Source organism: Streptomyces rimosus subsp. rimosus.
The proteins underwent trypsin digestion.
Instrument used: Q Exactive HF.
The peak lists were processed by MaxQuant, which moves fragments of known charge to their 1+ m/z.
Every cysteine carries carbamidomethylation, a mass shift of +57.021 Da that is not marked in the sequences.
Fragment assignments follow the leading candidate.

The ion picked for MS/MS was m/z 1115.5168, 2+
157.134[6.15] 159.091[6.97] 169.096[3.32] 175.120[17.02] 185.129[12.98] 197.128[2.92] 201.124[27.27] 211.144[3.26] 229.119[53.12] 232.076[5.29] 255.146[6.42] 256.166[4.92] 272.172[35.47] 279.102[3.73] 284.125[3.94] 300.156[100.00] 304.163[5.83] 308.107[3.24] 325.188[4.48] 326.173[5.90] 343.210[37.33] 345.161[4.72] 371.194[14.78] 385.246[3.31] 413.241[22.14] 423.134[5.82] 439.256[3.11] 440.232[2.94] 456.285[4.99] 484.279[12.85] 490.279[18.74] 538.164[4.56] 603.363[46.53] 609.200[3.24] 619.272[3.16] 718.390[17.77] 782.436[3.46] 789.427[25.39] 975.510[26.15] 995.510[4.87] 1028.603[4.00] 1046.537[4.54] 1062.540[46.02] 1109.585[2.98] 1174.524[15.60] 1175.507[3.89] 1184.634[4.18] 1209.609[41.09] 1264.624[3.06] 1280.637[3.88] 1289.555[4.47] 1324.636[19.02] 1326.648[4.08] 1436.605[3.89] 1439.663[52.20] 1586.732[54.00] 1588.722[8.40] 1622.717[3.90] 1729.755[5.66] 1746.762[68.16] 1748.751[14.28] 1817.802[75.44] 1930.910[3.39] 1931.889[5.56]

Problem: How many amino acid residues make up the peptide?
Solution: Length: 19 residues.

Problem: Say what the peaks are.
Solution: 175.120 (y1 +R), 272.172 (y2 +P), 343.210 (y3 +A), 490.279 (y4 +F), 603.363 (y5 +L), 718.390 (y6 +D), 789.427 (y7 +A), 975.510 (y8 +W), 1062.540 (y9 +S), 1209.609 (y10 +F), 1324.636 (y11 +D), 1439.663 (y12 +D), 1586.732 (y13 +F), 1746.762 (y14 +C), 1817.802 (y15 +A), 229.119 (b2 +DI), 300.156 (b3 +A), 413.241 (b4 +L), 484.279 (b5 +A), 255.146 (y2-NH3), 201.124 (a2), 385.246 (a4), 456.285 (a5), 157.134 (int(IA-CO)), 169.096 (int(AP)), 185.129 (int(IA)), 232.076 (int(AC)), 256.166 (int(ALA)), 308.107 (int(CF)), 345.161 (int(LAC)), 423.134 (int(CFD)), 538.164 (int(CFDD)), 159.091 (immonium W)

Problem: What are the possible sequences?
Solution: DIALACFDDFSWADLFAPR (prob. 99%)

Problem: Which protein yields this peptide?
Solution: Ribose operon repressor (rbsR2, A0ABY3Z973), residues 288 to 306.

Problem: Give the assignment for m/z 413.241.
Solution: At m/z 413.241 the ion is b4, which denotes the first 4 residues (DIAL), charge 1+.

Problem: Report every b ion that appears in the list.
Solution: b2, b3, b4 and b5.